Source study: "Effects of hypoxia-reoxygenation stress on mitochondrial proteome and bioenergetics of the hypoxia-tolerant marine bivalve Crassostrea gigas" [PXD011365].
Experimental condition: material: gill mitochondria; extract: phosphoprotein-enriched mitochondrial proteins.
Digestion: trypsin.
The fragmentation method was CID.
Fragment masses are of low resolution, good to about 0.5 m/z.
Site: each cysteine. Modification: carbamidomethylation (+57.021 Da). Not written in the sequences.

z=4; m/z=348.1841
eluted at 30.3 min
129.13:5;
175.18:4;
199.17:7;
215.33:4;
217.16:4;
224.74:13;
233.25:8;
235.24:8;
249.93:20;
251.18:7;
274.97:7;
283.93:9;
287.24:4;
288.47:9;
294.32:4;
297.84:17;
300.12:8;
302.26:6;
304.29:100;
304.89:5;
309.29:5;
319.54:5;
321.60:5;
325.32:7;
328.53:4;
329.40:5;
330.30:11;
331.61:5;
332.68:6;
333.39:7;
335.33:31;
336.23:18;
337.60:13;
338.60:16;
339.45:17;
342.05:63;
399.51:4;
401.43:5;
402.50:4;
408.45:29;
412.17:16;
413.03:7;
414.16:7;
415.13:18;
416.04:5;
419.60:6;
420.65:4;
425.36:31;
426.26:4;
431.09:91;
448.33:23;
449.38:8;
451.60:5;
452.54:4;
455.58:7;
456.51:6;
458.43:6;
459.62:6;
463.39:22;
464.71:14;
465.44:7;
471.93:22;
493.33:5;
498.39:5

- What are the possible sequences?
  VKDEDKLNLCR - 0.98

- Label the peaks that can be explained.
  m/z 175.18: y1+
m/z 224.74: y3++
m/z 335.33: y2+
m/z 338.60: y5++
m/z 415.13: b7++
m/z 431.09: y10+++
m/z 448.33: y3+
m/z 449.38: y3+ 13C
m/z 471.93: b8++

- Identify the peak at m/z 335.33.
  m/z 335.33 = y2+; the last 2 residues (CR), charge 1+.

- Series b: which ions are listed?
  b7 and b8.

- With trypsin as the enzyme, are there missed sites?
  The chain stayed uncut after K2 and K6, which makes 2.

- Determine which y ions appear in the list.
  y1, y2, y3, y5 and y10.